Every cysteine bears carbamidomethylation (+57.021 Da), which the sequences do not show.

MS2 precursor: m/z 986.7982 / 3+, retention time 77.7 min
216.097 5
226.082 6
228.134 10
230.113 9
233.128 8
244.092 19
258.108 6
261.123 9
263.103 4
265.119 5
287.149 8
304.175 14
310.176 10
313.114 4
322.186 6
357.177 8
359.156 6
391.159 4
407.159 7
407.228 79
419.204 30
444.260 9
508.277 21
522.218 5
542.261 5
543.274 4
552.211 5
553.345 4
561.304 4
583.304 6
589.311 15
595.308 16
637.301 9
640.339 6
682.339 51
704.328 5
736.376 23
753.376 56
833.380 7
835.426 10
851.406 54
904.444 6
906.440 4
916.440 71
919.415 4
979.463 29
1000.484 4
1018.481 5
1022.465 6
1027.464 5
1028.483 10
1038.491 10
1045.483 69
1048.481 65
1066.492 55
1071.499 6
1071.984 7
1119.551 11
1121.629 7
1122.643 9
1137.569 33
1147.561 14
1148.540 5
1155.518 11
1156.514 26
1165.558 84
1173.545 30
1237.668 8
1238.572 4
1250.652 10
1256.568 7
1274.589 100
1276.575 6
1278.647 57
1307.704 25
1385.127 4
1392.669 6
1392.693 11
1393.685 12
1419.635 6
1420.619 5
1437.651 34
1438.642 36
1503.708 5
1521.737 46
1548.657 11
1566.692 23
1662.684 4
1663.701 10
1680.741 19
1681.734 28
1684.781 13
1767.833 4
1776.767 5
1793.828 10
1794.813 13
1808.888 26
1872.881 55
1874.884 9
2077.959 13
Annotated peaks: 1274.589: y11, 1165.558: b10, 407.228: y3, 916.440: y8, 1045.483: y9, 1048.481: b9-H2O, 1278.647: b11, 753.376: y7, 1066.492: b9, 851.406: b7, 682.339: y6, 1521.737: b13, 1437.651: y12, 1137.569: a10, 1173.545: y10, 419.204: b3, 979.463: b8, 1681.734: y14 iso1, 1156.514: y10-NH3, 736.376: b6, 1566.692: y13, 508.277: y4, 244.092: int. DQ, 1680.741: y14, 595.308: y5, 589.311: b5, 1147.561: b10-H2O, 304.175: b2, 1684.781: b14, 1393.685: b12 iso1, 1392.693: b12, 1663.701: y14-NH3, 228.134: int. LN, 1250.652: a11, 1793.828: y15, 310.176: y2, 261.123: int. PY, 230.113: int. TQ, 1874.884: y16-H2O, 357.177: int. LNE, 233.128: int. PY-CO, 287.149: b2-NH3, 1256.568: y11-H2O, 407.159: int. NEY, 258.108: int. QE, 1419.635: y12-H2O, 1276.575: b22++, 359.156: int. TQE, 1420.619: y12-NH3, 265.119: int. YT, 1503.708: b13-H2O, 1027.464: y9-H2O, 1148.540: b10-NH3, 216.097: int. QS, 522.218: int. EYTQ, 1767.833: b15-H2O, 263.103: int. FD, 391.159: int. FDQ
Sequence: FRN(+0.98)GLFDQSVLNEYTQEYASSTPYK [firm]
Modified residues: deamidation on N3; Formula: C133H192N32O45; Error: +0.3 ppm; Share of listed intensity explained: 78%; Bond coverage: 21 of 24; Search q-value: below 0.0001; Order taken from the database: F1-R2, G4-L5, Y24-K25

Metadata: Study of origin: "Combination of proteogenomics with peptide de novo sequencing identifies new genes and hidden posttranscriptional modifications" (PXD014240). The biological source of the sample is Sordaria macrospora. Sample details: strain: R19027 (wild type); genotype: wild type; genome: PRJNA391581; material: mycelium; time: 7 days; medium: BMM liquid medium; method: trypsin digestion, pH 8. Protease used: trypsin.